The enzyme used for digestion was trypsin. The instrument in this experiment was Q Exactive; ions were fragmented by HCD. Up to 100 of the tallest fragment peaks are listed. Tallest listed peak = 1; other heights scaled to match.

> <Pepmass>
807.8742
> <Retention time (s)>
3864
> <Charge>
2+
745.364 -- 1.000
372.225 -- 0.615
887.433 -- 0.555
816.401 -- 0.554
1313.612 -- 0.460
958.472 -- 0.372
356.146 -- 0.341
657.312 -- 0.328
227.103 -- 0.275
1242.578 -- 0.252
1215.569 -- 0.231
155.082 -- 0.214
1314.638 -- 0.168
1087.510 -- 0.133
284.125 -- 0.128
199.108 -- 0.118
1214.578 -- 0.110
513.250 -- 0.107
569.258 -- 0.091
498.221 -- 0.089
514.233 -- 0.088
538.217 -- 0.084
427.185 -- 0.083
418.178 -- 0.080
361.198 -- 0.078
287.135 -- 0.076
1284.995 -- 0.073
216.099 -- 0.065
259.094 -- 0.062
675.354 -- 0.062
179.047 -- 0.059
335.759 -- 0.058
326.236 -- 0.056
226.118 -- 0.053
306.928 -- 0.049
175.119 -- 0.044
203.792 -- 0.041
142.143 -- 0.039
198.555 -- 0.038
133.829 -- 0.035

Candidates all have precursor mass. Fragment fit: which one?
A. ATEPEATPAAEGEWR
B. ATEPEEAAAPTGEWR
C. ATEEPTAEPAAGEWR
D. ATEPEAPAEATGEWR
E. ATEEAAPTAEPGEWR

ATEPEEAAAPTGEWR (B). In terms of matched b and y ions, the counts are 5 for A, 9 for B, 5 for C, 5 for D and 4 for E.

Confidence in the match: very high, 99%
Peak annotations: 745.364 is y6+ | 887.433 is y8+ | 816.401 is y7+ | 1313.612 is y12+ | 958.472 is y9+ | 356.146 is internal-EPE | 657.312 is y12++ | 227.103 is internal-EP | 155.082 is b2-H2O+ | 1087.510 is y10+ | 284.125 is b3-H2O+ | 199.108 is internal-PT | 569.258 is internal-PEEAAA | 498.221 is internal-PEEAA | 427.185 is internal-PEEA | 361.198 is y2+ | 259.094 is internal-EE | 175.119 is y1+